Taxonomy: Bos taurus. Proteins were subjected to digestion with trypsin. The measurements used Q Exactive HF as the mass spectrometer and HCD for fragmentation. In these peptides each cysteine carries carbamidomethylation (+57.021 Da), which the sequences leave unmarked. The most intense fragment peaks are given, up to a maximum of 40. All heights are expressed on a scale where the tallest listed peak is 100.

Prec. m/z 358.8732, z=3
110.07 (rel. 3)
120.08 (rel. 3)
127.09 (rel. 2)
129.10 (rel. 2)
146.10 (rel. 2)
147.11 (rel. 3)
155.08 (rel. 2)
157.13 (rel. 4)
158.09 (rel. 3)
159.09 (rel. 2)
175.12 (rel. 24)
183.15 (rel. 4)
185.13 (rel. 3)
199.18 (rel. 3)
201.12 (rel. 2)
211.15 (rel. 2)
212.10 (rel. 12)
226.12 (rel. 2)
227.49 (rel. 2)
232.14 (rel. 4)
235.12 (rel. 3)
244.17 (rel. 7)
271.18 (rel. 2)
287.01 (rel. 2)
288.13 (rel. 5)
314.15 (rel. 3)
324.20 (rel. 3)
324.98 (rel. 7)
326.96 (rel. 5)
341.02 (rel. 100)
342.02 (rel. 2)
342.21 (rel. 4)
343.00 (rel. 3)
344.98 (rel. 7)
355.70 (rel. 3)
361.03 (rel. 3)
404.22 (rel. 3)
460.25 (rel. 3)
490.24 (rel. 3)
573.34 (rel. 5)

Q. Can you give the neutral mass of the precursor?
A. Neutral mass: 1073.598 Da; formula: (m/z − 1.00728) × 3.

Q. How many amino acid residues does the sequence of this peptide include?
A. Length: 10 residues.

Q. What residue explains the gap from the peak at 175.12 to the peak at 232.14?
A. Between the peaks lies a gap of 57.02, matching glycine (G), for which the residue mass is 57.02.

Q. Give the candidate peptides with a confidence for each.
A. GPLPHLLDGR
Certainty: 99%

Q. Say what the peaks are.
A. 175.12 [y1], 232.14 [y2], 460.25 [y4], 573.34 [y5], 355.70 [y6^2], 404.22 [y7^2], 155.08 [b2], 158.09 [y1-NH3], 127.09 [a2], 110.07 [H immonium]

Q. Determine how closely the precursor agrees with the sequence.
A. The calculated value is m/z 358.8733, and the resulting error is -0.4 ppm.

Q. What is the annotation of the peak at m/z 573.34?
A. m/z 573.34 represents y5, namely the last 5 residues (LLDGR), charge 1+.